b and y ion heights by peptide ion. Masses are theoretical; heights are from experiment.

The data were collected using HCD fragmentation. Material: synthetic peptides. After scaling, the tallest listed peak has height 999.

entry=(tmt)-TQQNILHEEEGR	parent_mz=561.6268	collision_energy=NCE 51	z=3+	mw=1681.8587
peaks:
175.119   330 y(1) / 232.140   539 y(2)
331.218   679 b(1) / 361.183   230 y(3)
378.667   60 y(6)++ / 459.276   999 b(2)
490.226   240 y(4) / 587.335   789 b(3)
619.268   290 y(5) / 701.378   729 b(4)
756.327   170 y(6) / 814.462   60 b(5)
869.411   60 y(7) / 927.546   10 b(6)

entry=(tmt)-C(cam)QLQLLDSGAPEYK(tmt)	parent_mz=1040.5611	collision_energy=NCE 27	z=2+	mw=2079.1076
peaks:
376.276   470 y(1) / 390.201   220 b(1)
518.259   279 b(2) / 539.339   397 y(2)
631.344   338 b(3) / 668.382   15 y(3)
759.402   455 b(4) / 765.434   999 y(4)
836.472   118 y(5) / 872.486   397 b(5)
893.493   191 y(6) / 980.525   867 y(7)
985.570   397 b(6) / 1095.552   323 y(8)
1100.597   720 b(7) / 1187.629   103 b(8)
1208.636   220 y(9) / 1244.651   88 b(9)
1315.688   367 b(10) / 1321.720   147 y(10)
1449.779   73 y(11) / 1541.783   73 b(12)
1562.863   44 y(12) / 1690.921   15 y(13)
1704.846   29 b(13)

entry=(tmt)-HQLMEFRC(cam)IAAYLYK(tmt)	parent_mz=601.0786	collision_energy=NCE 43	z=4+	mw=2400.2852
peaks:
184.118   20 b(1)++ / 248.147   140 b(2)++
270.173   20 y(2)++ / 304.690   80 b(3)++
367.229   360 b(1) / 370.210   10 b(4)++
376.276   929 y(1) / 434.731   50 b(5)++
444.557   30 b(8)+++ / 495.288   260 b(2)
508.265   20 b(6)++ / 539.339   999 y(2)
586.316   180 b(7)++ / 608.372   130 b(3)
652.423   180 y(3) / 666.331   170 b(8)++
722.873   230 b(9)++ / 739.412   70 b(4)
758.392   310 b(10)++ / 793.910   140 b(11)++
815.486   40 y(4) / 868.455   150 b(5)
886.524   20 y(5) / 1015.523   40 b(6)
1331.655   30 b(8)

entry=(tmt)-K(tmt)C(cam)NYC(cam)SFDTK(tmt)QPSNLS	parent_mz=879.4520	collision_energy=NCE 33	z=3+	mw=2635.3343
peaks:
106.050   16 y(1) / 219.134   81 y(2)
294.218   81 b(1)++ / 333.177   32 y(3)
374.233   64 b(2)++ / 420.209   16 y(4)
431.254   274 b(3)++ / 512.786   290 b(4)++
517.262   403 y(5) / 587.428   64 b(1)
592.801   548 b(5)++ / 636.318   370 b(6)++
645.320   81 y(6) / 709.852   226 b(7)++
767.365   999 b(8)++ / 817.889   129 b(9)++
996.518   306 b(10)++ / 1002.578   81 y(7)
1024.565   64 b(4) / 1060.547   548 b(11)++
1103.626   177 y(8) / 1152.590   48 b(13)++
1184.596   32 b(5) / 1209.611   97 b(14)++
1218.653   97 y(9) / 1271.628   32 b(6)
1365.721   32 y(10) / 1452.753   48 y(11)
1533.723   97 b(8)

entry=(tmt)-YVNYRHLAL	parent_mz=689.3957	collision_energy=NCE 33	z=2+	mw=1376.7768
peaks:
393.234   563 b(1) / 453.282   281 y(4)
463.258   689 b(5)++ / 492.302   267 b(2)
531.788   450 b(6)++ / 588.330   929 b(7)++
606.345   281 b(3) / 609.383   98 y(5)
623.848   999 b(8)++ / 769.408   141 b(4)
772.446   127 y(6) / 886.489   310 y(7)
925.509   281 b(5) / 985.558   464 y(8)

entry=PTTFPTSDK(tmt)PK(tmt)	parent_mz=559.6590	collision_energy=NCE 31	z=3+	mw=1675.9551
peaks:
199.108   80 b(2) / 300.155   70 b(3)
376.276   30 y(1) / 415.797   160 y(3)++
447.224   30 b(4) / 473.328   60 y(2)
516.826   50 y(5)++ / 567.350   70 y(6)++
615.877   999 y(7)++ / 689.411   200 y(8)++
739.935   260 y(9)++ / 790.458   140 y(10)++

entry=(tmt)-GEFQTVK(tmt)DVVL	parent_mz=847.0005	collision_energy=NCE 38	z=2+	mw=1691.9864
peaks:
231.170   20 y(2) / 287.192   40 b(1)
416.234   130 b(2) / 563.303   70 b(3)
624.871   90 b(7)++ / 682.385   999 b(8)++
691.361   100 b(4) / 731.919   300 b(9)++
781.453   190 b(10)++ / 792.409   90 b(5)
802.524   70 y(5) / 891.477   80 b(6)
901.592   30 y(6) / 1002.640   30 y(7)
1130.698   20 y(8) / 1406.809   10 y(10)

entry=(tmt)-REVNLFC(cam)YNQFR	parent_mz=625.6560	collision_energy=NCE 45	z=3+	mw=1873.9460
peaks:
175.119   999 y(1) / 193.639   330 b(1)++
258.161   400 b(2)++ / 307.695   90 b(3)++
322.187   200 y(2) / 364.716   949 b(4)++
386.271   200 b(1) / 421.258   350 b(5)++
450.246   160 y(3) / 494.793   260 b(6)++
515.314   140 b(2) / 564.289   330 y(4)
574.808   190 b(7)++ / 614.382   130 b(3)
727.352   390 y(5) / 728.425   609 b(4)
841.509   190 b(5) / 887.383   480 y(6)
988.578   90 b(6) / 1034.451   200 y(7)
1147.535   30 y(8) / 1261.578   40 y(9)

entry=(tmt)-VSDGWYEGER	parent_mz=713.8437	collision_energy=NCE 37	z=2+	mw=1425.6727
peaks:
175.119   629 y(1) / 304.162   30 y(2)
327.148   10 y(5)++ / 329.239   300 b(1)
361.183   529 y(3) / 416.271   120 b(2)
490.226   60 y(4) / 531.298   589 b(3)
588.319   340 b(4) / 653.289   80 y(5)
774.398   480 b(5) / 839.368   50 y(6)
896.390   999 y(7) / 937.462   190 b(6)
1011.417   60 y(8) / 1066.504   110 b(7)
1098.449   300 y(9) / 1123.526   50 b(8)

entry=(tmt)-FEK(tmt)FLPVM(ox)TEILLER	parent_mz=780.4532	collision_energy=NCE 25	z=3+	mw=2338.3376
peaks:
175.119   90 y(1) / 304.162   10 y(2)
377.239   10 b(1) / 417.246   10 y(3)
432.273   30 b(3)++ / 505.807   100 b(4)++
530.330   20 y(4) / 562.349   999 b(5)++
608.834   140 y(10)++ / 610.876   30 b(6)++
643.414   40 y(5) / 660.410   90 b(7)++
665.376   20 y(11)++ / 733.928   50 b(8)++
772.456   20 y(6) / 784.452   10 b(9)++
848.973   60 b(10)++ / 873.504   40 y(7)
905.515   40 b(11)++ / 917.539   30 y(13)++
962.057   40 b(12)++ / 1010.608   10 b(4)
1018.599   20 b(13)++ / 1020.539   30 y(8)
1083.120   50 b(14)++ / 1123.692   60 b(5)
1216.661   220 y(10)

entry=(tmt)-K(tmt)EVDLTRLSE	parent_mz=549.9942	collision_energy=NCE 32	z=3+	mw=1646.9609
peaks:
148.060   80 y(1) / 235.092   160 y(2)
294.218   120 b(1)++ / 348.177   20 y(3)
358.739   370 b(2)++ / 408.273   130 b(3)++
465.787   999 b(4)++ / 504.278   20 y(4)
522.329   240 b(5)++ / 572.853   130 b(6)++
605.325   40 y(5) / 718.409   350 y(6)
833.436   90 y(7) / 932.505   80 y(8)

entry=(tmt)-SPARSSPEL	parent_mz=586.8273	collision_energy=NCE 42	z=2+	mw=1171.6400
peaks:
132.102   90 y(1) / 261.145   100 y(2)
317.202   999 b(1) / 321.200   500 b(4)++
358.197   709 y(3) / 364.716   150 b(5)++
408.232   260 b(6)++ / 414.255   10 b(2)
445.229   80 y(4) / 456.759   60 b(7)++
485.292   370 b(3) / 521.280   500 b(8)++
688.362   30 y(6) / 728.425   20 b(5)
759.400   30 y(7) / 815.457   30 b(6)
856.452   579 y(8)